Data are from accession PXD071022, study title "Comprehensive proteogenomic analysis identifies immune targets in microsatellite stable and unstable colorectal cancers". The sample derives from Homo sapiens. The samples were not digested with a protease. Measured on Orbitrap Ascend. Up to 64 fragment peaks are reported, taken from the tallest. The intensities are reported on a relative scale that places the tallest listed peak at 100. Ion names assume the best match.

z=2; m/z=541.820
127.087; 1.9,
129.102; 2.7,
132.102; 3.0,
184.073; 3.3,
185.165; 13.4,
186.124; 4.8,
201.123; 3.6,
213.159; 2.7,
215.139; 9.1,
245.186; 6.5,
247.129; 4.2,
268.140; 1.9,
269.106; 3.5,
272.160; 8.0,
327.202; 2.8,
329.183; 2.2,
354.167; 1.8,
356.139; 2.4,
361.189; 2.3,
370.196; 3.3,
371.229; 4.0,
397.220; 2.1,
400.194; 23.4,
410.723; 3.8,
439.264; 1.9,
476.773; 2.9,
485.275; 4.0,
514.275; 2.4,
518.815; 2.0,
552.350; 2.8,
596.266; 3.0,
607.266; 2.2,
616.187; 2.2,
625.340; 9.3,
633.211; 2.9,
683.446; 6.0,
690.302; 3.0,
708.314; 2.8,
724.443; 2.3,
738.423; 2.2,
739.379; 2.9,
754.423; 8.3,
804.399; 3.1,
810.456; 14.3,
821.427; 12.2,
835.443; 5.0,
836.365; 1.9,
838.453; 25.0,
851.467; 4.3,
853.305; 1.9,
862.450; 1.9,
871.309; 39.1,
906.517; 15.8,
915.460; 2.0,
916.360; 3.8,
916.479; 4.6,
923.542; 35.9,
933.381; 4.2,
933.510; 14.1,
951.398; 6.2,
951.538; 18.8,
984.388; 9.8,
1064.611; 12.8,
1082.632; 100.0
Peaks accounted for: y1 +I at 132.102, y2 +L at 245.186, y6 at 683.446, b3 +QRD at 400.194, b5 +PK at 625.340, b6 +N at 739.379, b6++ at 370.196, b7 +V at 838.453, b8 +L at 951.538, b2-NH3 at 268.140, b6-H2O++ at 361.189, b7-NH3 at 821.427, b7-H2O++ at 410.723, a7 at 810.456, a8 at 923.542, prec at 1082.632, int NVL at 327.202, int PKNV at 439.264, int PKNVL at 552.350
Proposed peptide: QRDPKNVLI (firm, 99%)
Theoretical neutral mass: 1081.6244 Da
Backbone bonds with an ion: 5 of 8
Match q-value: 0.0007
Protein: GPI-anchor transamidase (PIGK, Q92643)
Observed mass: 1081.625 Da
Order not fixed by the main ion series: Q1-D3, P4-K5